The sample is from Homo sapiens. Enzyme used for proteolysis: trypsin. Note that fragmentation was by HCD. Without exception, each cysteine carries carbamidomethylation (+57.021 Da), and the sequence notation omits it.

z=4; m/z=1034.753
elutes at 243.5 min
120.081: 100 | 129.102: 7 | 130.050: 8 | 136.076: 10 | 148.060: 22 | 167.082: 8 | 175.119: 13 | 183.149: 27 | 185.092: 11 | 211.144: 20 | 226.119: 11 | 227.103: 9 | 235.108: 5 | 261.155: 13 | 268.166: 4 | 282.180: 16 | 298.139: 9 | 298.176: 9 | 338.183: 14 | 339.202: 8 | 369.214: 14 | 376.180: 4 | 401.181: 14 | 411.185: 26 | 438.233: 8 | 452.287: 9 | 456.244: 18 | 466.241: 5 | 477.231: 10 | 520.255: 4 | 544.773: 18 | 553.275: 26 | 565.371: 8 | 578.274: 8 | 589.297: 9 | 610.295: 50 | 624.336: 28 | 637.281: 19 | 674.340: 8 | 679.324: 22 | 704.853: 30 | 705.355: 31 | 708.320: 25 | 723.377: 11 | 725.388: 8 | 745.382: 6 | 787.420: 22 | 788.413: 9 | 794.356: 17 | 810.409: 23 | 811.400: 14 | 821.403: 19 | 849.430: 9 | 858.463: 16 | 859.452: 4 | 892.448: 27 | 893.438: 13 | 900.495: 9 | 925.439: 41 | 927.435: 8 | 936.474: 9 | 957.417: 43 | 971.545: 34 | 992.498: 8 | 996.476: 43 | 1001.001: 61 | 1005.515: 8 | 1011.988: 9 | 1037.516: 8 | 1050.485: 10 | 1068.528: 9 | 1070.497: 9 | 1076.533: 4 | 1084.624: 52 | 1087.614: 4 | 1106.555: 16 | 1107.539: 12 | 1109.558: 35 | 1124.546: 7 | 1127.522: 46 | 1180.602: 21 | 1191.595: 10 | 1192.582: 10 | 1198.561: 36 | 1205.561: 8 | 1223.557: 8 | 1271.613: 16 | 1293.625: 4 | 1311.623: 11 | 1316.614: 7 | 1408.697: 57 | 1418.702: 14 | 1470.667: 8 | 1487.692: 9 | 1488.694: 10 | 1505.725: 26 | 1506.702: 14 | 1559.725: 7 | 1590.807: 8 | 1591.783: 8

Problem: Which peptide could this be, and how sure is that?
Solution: {"SPLASPAPQSTSFFSPSFSLGLGDDSFPIAGIYDTTTDNK": "confident, 99%"}

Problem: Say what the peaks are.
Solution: 261.155 y2, 376.180 y3, 477.231 y4, 578.274 y5, 679.324 y6, 794.356 y7, 957.417 y8, 1070.497 y9, 1127.522 y10, 1198.561 y11, 1311.623 y12, 1408.697 y13, 704.853 y13++, 1050.485 y20++, 1506.702 y28++, 185.092 b2, 298.176 b3, 369.214 b4, 456.244 b5, 624.336 b7, 849.430 b9, 936.474 b10, 1037.516 b11, 1124.546 b12, 1271.613 b13, 1418.702 b14, 1505.725 b15, 129.102 y1-H2O, 1293.625 y12-H2O, 167.082 b2-H2O, 438.233 b5-H2O, 1106.555 b12-H2O, 1107.539 b12-NH3, 1487.692 b15-H2O, 1488.694 b15-NH3, 282.180 int. PLA, 339.202 int. PIAG, 452.287 int. PIAGI, 589.297 int. PSFSLG, 120.081 Imm-F, 136.076 Imm-Y, 705.355 y13++ 13C

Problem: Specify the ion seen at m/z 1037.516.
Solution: At m/z 1037.516: b11, corresponding to the first 11 residues (SPLASPAPQST), charge 1+.

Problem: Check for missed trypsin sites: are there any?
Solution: None were missed.

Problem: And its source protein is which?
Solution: Envoplakin (EVPL, Q92817), residues 1799 to 1838.